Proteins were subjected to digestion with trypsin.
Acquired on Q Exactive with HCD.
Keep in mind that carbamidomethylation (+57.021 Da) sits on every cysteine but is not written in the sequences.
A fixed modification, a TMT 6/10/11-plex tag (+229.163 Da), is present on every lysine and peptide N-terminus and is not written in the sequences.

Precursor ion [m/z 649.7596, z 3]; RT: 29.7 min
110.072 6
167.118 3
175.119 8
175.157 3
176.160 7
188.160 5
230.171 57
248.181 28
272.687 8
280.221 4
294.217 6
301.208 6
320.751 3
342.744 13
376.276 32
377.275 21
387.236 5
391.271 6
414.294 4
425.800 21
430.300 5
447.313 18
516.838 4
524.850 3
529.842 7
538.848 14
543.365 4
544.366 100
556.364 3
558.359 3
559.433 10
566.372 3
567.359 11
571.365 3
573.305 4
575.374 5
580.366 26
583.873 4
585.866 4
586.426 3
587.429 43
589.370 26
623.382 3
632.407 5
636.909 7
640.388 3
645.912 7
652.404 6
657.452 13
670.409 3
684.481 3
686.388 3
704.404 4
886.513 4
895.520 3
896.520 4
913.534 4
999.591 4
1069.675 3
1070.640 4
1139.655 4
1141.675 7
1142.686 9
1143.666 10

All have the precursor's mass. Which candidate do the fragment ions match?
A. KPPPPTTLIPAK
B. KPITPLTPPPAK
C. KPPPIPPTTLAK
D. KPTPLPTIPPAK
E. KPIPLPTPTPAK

A (KPPPPTTLIPAK). Matched b and y ion counts: 15 for A, 9 for B, 10 for C, 9 for D and 9 for E.

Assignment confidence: high, 99%
Ions assigned: y3 = 544.37; intact tag = 230.17; b1 = 587.43; y1 = 376.28; b7^2 = 589.37; b7-H2O^2 = 580.37; y2 = 447.31; b6^2 = 538.85; y4 = 657.45; b2^2 = 342.74; a1 = 559.43; y3^2 = 272.69; b8^2 = 645.91; b8-H2O^2 = 636.91; b6-H2O^2 = 529.84; b1^2 = 294.22; b3^2 = 391.27; y9^2 = 583.87; b2 = 684.48; PPTTLI internal = 623.38; y8 = 1069.68